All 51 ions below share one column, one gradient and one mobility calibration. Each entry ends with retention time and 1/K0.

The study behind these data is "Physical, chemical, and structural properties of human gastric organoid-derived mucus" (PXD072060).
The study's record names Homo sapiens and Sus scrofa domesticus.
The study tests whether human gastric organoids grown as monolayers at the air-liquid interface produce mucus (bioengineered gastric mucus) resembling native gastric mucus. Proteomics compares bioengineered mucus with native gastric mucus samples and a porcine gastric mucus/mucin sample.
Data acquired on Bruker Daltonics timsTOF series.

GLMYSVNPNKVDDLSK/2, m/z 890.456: 35.3 min, 1/K0 1.107
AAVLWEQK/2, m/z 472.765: 23.4 min, 1/K0 0.779
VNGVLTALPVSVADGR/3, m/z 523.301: 45.1 min, 1/K0 0.824
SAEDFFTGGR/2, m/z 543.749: 27.5 min, 1/K0 0.792
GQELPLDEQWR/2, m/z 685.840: 35.2 min, 1/K0 0.892
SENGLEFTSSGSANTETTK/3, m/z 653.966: 23.3 min, 1/K0 0.869
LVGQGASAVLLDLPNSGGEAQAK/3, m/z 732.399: 46.1 min, 1/K0 0.865
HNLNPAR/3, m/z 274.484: 3.5 min, 1/K0 0.648
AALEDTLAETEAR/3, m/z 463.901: 29.2 min, 1/K0 0.743
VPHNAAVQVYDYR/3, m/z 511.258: 25.3 min, 1/K0 0.763
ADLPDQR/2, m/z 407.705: 8.9 min, 1/K0 0.724
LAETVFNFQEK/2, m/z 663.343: 37.9 min, 1/K0 0.905
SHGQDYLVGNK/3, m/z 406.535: 12.8 min, 1/K0 0.686
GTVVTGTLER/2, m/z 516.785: 18.8 min, 1/K0 0.810
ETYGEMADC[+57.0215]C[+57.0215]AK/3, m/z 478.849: 16.9 min, 1/K0 0.762
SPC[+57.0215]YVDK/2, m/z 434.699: 7.2 min, 1/K0 0.746
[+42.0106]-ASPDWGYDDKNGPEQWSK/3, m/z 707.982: 36.5 min, 1/K0 0.798
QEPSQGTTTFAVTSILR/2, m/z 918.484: 46.7 min, 1/K0 1.086
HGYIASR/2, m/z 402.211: 4.4 min, 1/K0 0.751
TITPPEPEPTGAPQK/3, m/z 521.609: 23.4 min, 1/K0 0.792
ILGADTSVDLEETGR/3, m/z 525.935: 33.2 min, 1/K0 0.783
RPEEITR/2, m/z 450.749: 4.4 min, 1/K0 0.766
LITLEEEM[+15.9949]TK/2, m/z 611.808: 34.2 min, 1/K0 0.853
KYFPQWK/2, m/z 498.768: 25.6 min, 1/K0 0.795
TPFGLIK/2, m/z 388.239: 31.0 min, 1/K0 0.720
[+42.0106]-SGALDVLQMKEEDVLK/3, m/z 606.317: 53.2 min, 1/K0 0.829
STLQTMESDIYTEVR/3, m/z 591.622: 48.1 min, 1/K0 0.814
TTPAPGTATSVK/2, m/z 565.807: 12.1 min, 1/K0 0.833
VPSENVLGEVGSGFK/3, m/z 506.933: 41.6 min, 1/K0 0.758
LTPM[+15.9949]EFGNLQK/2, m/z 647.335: 36.1 min, 1/K0 0.891
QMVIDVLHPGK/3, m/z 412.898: 35.1 min, 1/K0 0.710
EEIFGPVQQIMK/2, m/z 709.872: 47.5 min, 1/K0 0.948
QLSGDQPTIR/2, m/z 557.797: 16.2 min, 1/K0 0.836
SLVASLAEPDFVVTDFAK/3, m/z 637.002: 61.9 min, 1/K0 0.877
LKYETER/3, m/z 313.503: 7.9 min, 1/K0 0.657
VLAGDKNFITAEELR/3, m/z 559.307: 37.2 min, 1/K0 0.763
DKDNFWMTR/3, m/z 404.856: 27.4 min, 1/K0 0.704
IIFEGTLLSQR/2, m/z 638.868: 35.8 min, 1/K0 0.903
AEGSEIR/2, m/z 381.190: 3.0 min, 1/K0 0.743
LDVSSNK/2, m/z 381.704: 5.0 min, 1/K0 0.704
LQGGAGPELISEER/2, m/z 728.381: 27.3 min, 1/K0 0.952
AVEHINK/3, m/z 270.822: 2.7 min, 1/K0 0.630
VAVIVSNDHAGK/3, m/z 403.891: 14.3 min, 1/K0 0.693
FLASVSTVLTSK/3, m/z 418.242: 40.8 min, 1/K0 0.733
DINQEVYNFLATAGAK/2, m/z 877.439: 60.9 min, 1/K0 1.057
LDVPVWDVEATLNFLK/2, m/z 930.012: 75.4 min, 1/K0 1.074
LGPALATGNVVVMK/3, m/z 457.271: 39.0 min, 1/K0 0.755
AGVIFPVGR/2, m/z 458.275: 31.6 min, 1/K0 0.752
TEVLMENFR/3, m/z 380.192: 29.8 min, 1/K0 0.697
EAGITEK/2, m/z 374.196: 3.5 min, 1/K0 0.723
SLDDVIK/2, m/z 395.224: 21.3 min, 1/K0 0.718